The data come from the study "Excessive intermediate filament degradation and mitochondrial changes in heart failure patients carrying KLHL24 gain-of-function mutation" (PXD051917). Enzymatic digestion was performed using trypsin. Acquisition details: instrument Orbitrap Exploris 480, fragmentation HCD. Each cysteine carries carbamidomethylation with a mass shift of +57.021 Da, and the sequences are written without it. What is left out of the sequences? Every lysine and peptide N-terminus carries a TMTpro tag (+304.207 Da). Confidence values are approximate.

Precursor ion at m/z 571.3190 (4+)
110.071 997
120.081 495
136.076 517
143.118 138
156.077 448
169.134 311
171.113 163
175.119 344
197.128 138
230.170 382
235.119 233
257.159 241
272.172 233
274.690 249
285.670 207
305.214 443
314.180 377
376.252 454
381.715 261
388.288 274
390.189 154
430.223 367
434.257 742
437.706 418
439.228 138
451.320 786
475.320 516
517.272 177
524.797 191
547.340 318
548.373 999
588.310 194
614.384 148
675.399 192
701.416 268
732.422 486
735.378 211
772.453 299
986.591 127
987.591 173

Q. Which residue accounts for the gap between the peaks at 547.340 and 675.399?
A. A gap of 128.059 fits glutamine (Q), residue mass 128.059.

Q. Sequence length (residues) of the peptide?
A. Residues: 14.

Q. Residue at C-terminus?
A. H = histidine.

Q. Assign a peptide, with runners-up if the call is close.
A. ELQGLQNFPEKPHH
Est. probability: 99%

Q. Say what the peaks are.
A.
* 110.071 = Imm-H
* 120.081 = Imm-F
* 156.077 = y1
* 305.214 = intact tag
* 390.189 = y3
* 434.257 = b1
* 524.797 = y6(2+)
* 547.340 = b2
* 675.399 = b3
* 732.422 = b4

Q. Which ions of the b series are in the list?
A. b1, b2, b3 and b4.